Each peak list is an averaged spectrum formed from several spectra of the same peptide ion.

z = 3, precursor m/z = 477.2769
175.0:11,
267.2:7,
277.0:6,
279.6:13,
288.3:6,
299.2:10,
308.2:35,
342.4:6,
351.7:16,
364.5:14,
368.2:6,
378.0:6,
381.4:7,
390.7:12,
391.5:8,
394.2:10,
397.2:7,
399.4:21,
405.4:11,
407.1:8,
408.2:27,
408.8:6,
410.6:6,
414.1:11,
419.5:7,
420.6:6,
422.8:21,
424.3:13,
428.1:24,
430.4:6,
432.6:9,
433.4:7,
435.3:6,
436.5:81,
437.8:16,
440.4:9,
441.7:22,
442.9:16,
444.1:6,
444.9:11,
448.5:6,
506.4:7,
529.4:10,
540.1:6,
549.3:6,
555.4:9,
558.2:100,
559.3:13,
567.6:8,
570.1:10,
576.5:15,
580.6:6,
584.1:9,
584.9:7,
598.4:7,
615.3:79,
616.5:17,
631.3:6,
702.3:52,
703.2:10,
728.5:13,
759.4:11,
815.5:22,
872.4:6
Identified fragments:
mz,ion
175.0,y1 +R
288.3,y2 +L
615.3,y5 +ITL
308.2,y5²⁺
702.3,y6 +S
351.7,y6²⁺
759.4,y7 +G
872.4,y8 +L
436.5,y8²⁺
558.2,b5
728.5,b7 +LG
364.5,b7²⁺
815.5,b8 +S
408.2,b8²⁺
598.4,y5-NH3
540.1,b5-H2O
559.3,b5 M+1
703.2,y6 M+1
Peptide call: NLGSWLGSITLLR
Posterior probability: 99%
Modifications: none | Calculated monoisotopic mass: 1428.8089 Da | Share of listed intensity explained: 53% | Bond coverage: 6 of 12 | Protein match: General negative regulator of transcription subunit 1 (not1, P87112) | Protein positions: 966-978 | Species: Schizosaccharomyces pombe

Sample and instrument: Derived from Schizosaccharomyces pombe. Method used for fragmentation: CID. Fragment masses are of low resolution, good to about 0.5 m/z.